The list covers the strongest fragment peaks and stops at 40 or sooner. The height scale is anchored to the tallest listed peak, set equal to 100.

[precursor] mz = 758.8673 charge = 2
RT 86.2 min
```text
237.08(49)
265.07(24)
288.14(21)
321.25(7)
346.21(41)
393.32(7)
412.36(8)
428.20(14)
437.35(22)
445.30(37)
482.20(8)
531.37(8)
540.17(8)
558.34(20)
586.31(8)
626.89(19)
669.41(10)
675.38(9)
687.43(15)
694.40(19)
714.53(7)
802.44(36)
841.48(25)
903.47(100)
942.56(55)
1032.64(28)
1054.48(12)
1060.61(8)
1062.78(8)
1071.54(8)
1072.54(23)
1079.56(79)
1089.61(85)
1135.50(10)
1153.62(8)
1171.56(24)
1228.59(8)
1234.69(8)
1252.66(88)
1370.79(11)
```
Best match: TYYGETDEIVAQK 0.99
Chemical formula: C67H101N15O25
Monoisotopic mass: 1515.7093 Da
Mass error: +7.1 ppm
Backbone bonds with an ion: 9 of 12
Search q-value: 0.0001
Order not shown by the fragments: T1-Y2, A11-K13
Fragment assignments: 346.21 -> y3, 445.30 -> y4, 558.34 -> y5, 687.43 -> y6, 802.44 -> y7, 903.47 -> y8, 1032.64 -> y9, 1089.61 -> y10, 1252.66 -> y11, 626.89 -> y11(2+), 265.07 -> b2, 428.20 -> b3, 1171.56 -> b10, 669.41 -> y6-H2O, 1071.54 -> y10-H2O, 1234.69 -> y11-H2O, 1054.48 -> b9-H2O, 1153.62 -> b10-H2O, 237.08 -> a2, 586.31 -> a5, 1072.54 -> b9 or y10-NH3

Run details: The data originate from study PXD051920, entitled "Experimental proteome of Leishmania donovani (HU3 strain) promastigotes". The biological source of the sample is Leishmania donovani. Sample details: strain: HU3; material: promastigote cells; time: mid-logarithmic growth phase; medium: RPMI with 10% fetal bovine serum and hemin. Proteolysis was carried out with trypsin. Spectra from LTQ Orbitrap Velos. Expect fragment mass errors of up to 0.5 m/z.